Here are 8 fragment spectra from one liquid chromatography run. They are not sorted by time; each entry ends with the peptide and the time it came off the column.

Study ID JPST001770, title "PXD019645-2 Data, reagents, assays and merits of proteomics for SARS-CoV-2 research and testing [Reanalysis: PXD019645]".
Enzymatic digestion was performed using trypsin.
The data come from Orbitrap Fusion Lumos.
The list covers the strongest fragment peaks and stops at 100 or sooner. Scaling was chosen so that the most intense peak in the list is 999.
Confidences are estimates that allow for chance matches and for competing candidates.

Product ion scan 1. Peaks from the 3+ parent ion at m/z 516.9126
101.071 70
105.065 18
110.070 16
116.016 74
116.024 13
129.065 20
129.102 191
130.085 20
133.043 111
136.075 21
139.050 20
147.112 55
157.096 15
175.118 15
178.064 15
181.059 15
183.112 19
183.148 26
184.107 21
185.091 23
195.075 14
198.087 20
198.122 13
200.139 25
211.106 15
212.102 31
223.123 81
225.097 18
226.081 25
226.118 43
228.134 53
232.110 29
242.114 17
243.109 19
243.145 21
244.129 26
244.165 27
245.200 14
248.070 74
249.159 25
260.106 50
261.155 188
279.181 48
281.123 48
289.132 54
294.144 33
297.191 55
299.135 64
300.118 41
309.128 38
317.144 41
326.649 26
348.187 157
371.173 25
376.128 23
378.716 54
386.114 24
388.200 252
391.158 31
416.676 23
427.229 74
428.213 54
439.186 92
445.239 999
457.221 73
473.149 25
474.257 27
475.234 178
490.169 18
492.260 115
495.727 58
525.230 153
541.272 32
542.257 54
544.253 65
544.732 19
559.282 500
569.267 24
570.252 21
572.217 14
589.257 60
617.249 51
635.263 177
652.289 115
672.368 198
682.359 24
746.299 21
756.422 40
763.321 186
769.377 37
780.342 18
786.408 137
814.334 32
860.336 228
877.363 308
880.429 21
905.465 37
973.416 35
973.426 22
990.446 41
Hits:
  KC(cam)VSC(cam)QNLNPSNK: firm, 99%
What each peak is: 147.11 is y1, 261.16 is y2, 348.19 is y3, 445.24 is y4, 223.12 is y4++, 559.28 is y5, 672.37 is y6, 786.41 is y7, 289.13 is b2, 388.20 is b3, 475.23 is b4, 635.26 is b5, 763.32 is b6, 877.36 is b7, 439.19 is b7++, 990.45 is b8, 495.73 is b8++, 129.10 is y1-H2O, 130.09 is y1-NH3, 243.15 is y2-H2O, 244.13 is y2-NH3, 427.23 is y4-H2O, 428.21 is y4-NH3, 541.27 is y5-H2O, 542.26 is y5-NH3, 769.38 is y7-NH3, 371.17 is b3-NH3, 457.22 is b4-H2O, 617.25 is b5-H2O, 309.13 is b5-H2O++, 746.30 is b6-NH3, 860.34 is b7-NH3, 973.43 is b8-NH3, 157.10 is internal-PS-CO, 184.11 is internal-NP-CO, 185.09 is internal-PS, 200.14 is internal-NL-CO, 212.10 is internal-NP, 228.13 is internal-NL, 232.11 is internal-C(cam)V-CO, 243.11 is internal-QN, 248.07 is internal-SC(cam), 260.11 is internal-C(cam)V, 281.12 is internal-NPS-H2O, 299.14 is internal-NPS, 376.13 is internal-SC(cam)Q, 490.17 is internal-SC(cam)QN, 101.07 is imm. Q, 133.04 is imm. C(cam)
tR = 3.4 min

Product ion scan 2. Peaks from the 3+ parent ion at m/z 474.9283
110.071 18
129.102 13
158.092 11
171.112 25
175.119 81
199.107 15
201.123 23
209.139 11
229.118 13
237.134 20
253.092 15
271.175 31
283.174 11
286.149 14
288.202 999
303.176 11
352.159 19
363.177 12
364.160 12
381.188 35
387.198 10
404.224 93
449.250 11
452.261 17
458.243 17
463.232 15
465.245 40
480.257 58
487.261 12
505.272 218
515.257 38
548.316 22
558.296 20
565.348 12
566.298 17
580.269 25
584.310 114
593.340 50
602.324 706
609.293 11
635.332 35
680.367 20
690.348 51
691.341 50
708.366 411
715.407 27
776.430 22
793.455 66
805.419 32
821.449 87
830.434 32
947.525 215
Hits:
  KDHVLDIPTTQR: firm, 99%
What each peak is: 175.12 is y1, 303.18 is y2, 404.22 is y3, 505.27 is y4, 602.32 is y5, 715.41 is y6, 830.43 is y7, 381.19 is b3, 480.26 is b4, 593.34 is b5, 708.37 is b6, 821.45 is b7, 158.09 is y1-NH3, 286.15 is y2-NH3, 387.20 is y3-NH3, 487.26 is y4-H2O, 584.31 is y5-H2O, 363.18 is b3-H2O, 364.16 is b3-NH3, 463.23 is b4-NH3, 691.34 is b6-NH3, 452.26 is a4, 565.35 is a5, 680.37 is a6, 793.46 is a7, 171.11 is internal-PT-CO, 199.11 is internal-PT, 201.12 is internal-LD-CO, 209.14 is internal-HV-CO, 229.12 is internal-LD, 237.13 is internal-HV, 253.09 is internal-DH, 352.16 is internal-DHV, 465.25 is internal-DHVL, 110.07 is imm. H
tR = 6.3 min

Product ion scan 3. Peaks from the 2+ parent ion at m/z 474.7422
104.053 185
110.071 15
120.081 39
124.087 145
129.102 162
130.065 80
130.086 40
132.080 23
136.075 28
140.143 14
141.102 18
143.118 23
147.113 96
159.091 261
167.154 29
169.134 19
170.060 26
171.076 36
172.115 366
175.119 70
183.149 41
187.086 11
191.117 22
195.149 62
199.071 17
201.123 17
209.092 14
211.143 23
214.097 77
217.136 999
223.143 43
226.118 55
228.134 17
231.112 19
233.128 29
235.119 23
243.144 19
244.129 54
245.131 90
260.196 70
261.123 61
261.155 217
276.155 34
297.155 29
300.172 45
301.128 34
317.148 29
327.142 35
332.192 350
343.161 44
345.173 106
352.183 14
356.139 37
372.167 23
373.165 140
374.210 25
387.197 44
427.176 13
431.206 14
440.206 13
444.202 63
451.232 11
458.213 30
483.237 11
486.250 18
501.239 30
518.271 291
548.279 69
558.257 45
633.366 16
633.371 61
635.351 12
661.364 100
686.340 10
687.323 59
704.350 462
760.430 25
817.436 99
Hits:
  MIWWANK: firm, 99%
What each peak is: 147.11 is y1, 261.16 is y2, 332.19 is y3, 518.27 is y4, 704.35 is y5, 817.44 is y6, 245.13 is b2, 431.21 is b3, 129.10 is y1-H2O, 130.09 is y1-NH3, 243.14 is y2-H2O, 244.13 is y2-NH3, 687.32 is y5-NH3, 217.14 is a2, 300.17 is internal-IW, 345.17 is internal-WW-CO, 372.17 is internal-WAN, 373.17 is internal-WW, 444.20 is internal-WWA, 486.25 is internal-IWW, 104.05 is imm. M, 159.09 is imm. W
tR = 10.9 min

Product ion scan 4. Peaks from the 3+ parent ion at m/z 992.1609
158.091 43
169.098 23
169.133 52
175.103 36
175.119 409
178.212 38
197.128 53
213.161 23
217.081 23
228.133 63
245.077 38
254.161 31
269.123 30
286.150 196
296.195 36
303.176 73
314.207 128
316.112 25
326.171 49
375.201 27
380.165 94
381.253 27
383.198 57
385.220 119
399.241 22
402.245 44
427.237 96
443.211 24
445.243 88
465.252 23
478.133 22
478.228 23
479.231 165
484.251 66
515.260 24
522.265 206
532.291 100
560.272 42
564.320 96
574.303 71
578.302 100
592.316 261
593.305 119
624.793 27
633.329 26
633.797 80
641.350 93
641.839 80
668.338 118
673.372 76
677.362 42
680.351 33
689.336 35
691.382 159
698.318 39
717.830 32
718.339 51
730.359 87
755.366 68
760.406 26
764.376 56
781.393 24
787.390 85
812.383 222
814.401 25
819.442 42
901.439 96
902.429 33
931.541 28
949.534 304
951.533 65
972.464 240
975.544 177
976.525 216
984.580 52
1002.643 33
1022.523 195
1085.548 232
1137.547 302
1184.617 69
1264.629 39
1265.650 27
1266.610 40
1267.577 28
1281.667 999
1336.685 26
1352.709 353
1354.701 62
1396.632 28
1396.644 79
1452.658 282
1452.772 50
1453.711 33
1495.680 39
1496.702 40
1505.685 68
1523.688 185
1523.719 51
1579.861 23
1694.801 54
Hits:
  RPETPSSGPLDEEGAVAPVLANGHAPYSR: firm, 99%
What each peak is: 175.12 is y1, 522.27 is y4, 593.31 is y5, 730.36 is y6, 787.39 is y7, 901.44 is y8, 972.46 is y9, 1085.55 is y10, 1184.62 is y11, 1281.67 is y12, 641.35 is y12++, 1352.71 is y13, 1579.86 is y16, 254.16 is b2, 383.20 is b3, 484.25 is b4, 668.34 is b6, 755.37 is b7, 812.38 is b8, 1022.52 is b10, 1137.55 is b11, 1266.61 is b12, 633.80 is b12++, 698.32 is b13++, 1452.66 is b14, 1523.69 is b15, 158.09 is y1-NH3, 478.23 is y9-NH3++, 1264.63 is y12-NH3, 560.27 is b11-H2O++, 624.79 is b12-H2O++, 717.83 is b14-H2O++, 1505.69 is b15-H2O, 169.10 is internal-AP, 169.13 is internal-PV-CO, 197.13 is internal-PV, 213.16 is internal-VL, 217.08 is internal-DE-CO, 228.13 is internal-GAV, 245.08 is internal-DE, 316.11 is internal-EEG, 326.17 is internal-PLD, 380.17 is internal-ANGH
tR = 10.0 min

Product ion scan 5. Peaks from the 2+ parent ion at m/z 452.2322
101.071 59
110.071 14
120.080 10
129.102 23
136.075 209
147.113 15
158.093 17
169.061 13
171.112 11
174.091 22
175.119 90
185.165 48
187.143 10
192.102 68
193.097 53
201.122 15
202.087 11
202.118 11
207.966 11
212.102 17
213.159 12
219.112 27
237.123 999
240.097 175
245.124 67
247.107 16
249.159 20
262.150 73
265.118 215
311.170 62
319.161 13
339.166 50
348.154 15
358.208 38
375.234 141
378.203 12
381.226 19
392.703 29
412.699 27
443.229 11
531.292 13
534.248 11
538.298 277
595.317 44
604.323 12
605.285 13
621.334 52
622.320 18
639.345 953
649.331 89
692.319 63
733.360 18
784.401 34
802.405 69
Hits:
  TYTYISR: firm, 99%
What each peak is: 175.12 is y1, 262.15 is y2, 375.23 is y3, 538.30 is y4, 639.35 is y5, 802.41 is y6, 265.12 is b2, 158.09 is y1-NH3, 245.12 is y2-NH3, 358.21 is y3-NH3, 621.33 is y5-H2O, 622.32 is y5-NH3, 311.17 is y5-H2O++, 784.40 is y6-H2O, 392.70 is y6-H2O++, 247.11 is b2-H2O, 348.15 is b3-H2O, 237.12 is a2, 443.23 is precursor-H2O++, 201.12 is internal-IS, 378.20 is internal-TYI, 136.08 is imm. Y
tR = 6.0 min

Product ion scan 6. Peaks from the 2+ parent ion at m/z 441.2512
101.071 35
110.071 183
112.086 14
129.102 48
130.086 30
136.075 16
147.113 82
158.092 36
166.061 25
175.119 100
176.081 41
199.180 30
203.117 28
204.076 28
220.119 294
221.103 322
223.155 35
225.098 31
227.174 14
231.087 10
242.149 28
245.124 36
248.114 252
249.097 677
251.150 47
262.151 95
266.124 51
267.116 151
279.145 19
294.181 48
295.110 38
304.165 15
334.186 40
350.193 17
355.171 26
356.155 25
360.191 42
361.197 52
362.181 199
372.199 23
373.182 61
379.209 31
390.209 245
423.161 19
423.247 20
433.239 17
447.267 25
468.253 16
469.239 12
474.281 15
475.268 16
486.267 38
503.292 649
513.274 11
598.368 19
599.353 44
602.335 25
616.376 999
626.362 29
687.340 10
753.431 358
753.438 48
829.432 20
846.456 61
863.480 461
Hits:
  QHLLQSR: firm, 99%
What each peak is: 175.12 is y1, 262.15 is y2, 390.21 is y3, 503.29 is y4, 616.38 is y5, 753.44 is y6, 266.12 is b2, 379.21 is b3, 158.09 is y1-NH3, 245.12 is y2-NH3, 372.20 is y3-H2O, 373.18 is y3-NH3, 486.27 is y4-NH3, 598.37 is y5-H2O, 599.35 is y5-NH3, 248.11 is b2-H2O, 249.10 is b2-NH3, 361.20 is b3-H2O, 362.18 is b3-NH3, 474.28 is b4-H2O, 475.27 is b4-NH3, 602.34 is b5-H2O, 101.07 is a1, 199.18 is internal-LL-CO, 223.16 is internal-HL-CO, 227.17 is internal-LL, 242.15 is internal-LQ, 251.15 is internal-HL, 110.07 is imm. H, 112.09 is imm. R-NH3
tR = 3.3 min

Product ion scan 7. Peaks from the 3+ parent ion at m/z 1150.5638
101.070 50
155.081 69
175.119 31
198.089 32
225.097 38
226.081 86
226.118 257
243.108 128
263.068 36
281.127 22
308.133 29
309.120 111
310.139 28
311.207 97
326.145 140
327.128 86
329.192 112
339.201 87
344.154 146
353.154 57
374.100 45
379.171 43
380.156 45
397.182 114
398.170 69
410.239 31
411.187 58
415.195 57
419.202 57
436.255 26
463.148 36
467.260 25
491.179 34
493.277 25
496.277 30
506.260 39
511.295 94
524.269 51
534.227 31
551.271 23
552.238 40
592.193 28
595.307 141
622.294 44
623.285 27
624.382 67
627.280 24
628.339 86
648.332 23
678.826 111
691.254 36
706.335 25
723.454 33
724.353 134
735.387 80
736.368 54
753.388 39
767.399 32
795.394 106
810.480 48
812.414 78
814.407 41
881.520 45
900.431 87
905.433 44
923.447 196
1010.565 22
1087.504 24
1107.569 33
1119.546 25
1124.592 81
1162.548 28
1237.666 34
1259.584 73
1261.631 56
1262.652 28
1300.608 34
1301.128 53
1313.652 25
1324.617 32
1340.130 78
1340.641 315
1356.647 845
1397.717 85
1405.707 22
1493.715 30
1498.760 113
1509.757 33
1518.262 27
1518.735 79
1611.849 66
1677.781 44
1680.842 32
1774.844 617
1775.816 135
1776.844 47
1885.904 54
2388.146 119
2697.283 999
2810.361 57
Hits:
  QNTAPGALPPDTLAEAQPPSHPPSFNGEGLEGPR: firm, 99%
What each peak is: 175.12 is y1, 329.19 is y3, 628.34 is y6, 814.41 is y8, 1162.55 is y11, 1259.58 is y12, 1356.65 is y13, 678.83 is y13++, 1493.72 is y14, 1677.78 is y16, 1774.84 is y17, 1087.50 is y21++, 2388.15 is y23, 1300.61 is y25++, 2697.28 is y26, 2810.36 is y27, 1405.71 is y27++, 1518.26 is y30++, 243.11 is b2, 344.15 is b3, 415.20 is b4, 753.39 is b8, 1261.63 is b25++, 1885.90 is y18-NH3, 1340.13 is y26-H2O++, 1340.64 is y26-NH3++, 1509.76 is y30-NH3++, 225.10 is b2-H2O, 226.08 is b2-NH3, 326.15 is b3-H2O, 327.13 is b3-NH3, 397.18 is b4-H2O, 398.17 is b4-NH3, 552.24 is b6-NH3, 622.29 is b7-H2O, 623.29 is b7-NH3, 735.39 is b8-H2O, 736.37 is b8-NH3, 101.07 is a1, 155.08 is internal-PG, 226.12 is internal-QP, 310.14 is internal-PPD, 339.20 is internal-PGAL, 411.19 is internal-PPDT, 419.20 is internal-PPSH, 436.26 is internal-PGALP, 524.27 is internal-PPDTL, 595.31 is internal-PPDTLA
tR = 12.0 min

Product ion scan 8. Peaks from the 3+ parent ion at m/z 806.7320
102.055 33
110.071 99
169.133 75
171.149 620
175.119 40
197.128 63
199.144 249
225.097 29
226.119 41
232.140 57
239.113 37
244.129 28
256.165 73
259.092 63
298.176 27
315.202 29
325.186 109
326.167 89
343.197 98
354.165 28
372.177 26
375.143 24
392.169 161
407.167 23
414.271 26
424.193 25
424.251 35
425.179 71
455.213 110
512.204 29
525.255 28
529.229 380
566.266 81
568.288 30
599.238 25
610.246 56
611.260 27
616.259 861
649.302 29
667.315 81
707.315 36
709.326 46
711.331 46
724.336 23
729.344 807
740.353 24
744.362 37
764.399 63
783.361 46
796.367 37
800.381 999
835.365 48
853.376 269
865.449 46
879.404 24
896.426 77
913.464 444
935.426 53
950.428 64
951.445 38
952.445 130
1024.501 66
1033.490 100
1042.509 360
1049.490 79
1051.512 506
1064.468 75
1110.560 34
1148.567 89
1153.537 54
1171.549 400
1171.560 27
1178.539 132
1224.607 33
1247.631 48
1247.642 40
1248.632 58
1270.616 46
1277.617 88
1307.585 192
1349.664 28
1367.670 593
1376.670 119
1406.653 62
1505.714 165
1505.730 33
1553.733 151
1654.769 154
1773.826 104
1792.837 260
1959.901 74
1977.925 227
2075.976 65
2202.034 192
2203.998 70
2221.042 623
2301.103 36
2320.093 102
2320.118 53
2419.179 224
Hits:
  VVGSVGQHTGEPVEELALSHC(cam)GR: firm, 99%
What each peak is: 175.12 is y1, 232.14 is y2, 392.17 is y3, 529.23 is y4, 616.26 is y5, 729.34 is y6, 800.38 is y7, 913.46 is y8, 1042.51 is y9, 1171.55 is y10, 1270.62 is y11, 1367.67 is y12, 1553.73 is y14, 1654.77 is y15, 896.43 is y16++, 2075.98 is y19, 199.14 is b2, 256.17 is b3, 343.20 is b4, 764.40 is b8, 865.45 is b9, 1051.51 is b11, 1148.57 is b12, 1247.64 is b13, 1376.67 is b14, 1505.73 is b15, 375.14 is y3-NH3, 512.20 is y4-NH3, 599.24 is y5-NH3, 711.33 is y6-H2O, 783.36 is y7-NH3, 1024.50 is y9-H2O, 1153.54 is y10-H2O, 1349.66 is y12-H2O, 740.35 is y13-NH3++, 1773.83 is y16-H2O, 951.45 is y17-H2O++, 1959.90 is y18-NH3, 2202.03 is y21-H2O, 2301.10 is y22-H2O, 325.19 is b4-H2O, 424.25 is b5-H2O, 744.36 is b15-H2O++, 171.15 is a2, 315.20 is a4, 169.13 is internal-PV-CO, 197.13 is internal-PV, 225.10 is internal-SH, 226.12 is internal-VGS-H2O, 239.11 is internal-HT, 244.13 is internal-VGS, 259.09 is internal-EE, 326.17 is internal-EPV, 354.17 is internal-EEL-H2O, 372.18 is internal-EEL, 424.19 is internal-GQHT, 425.18 is internal-HTGE, 455.21 is internal-EPVE, 102.06 is imm. E, 110.07 is imm. H
tR = 8.4 min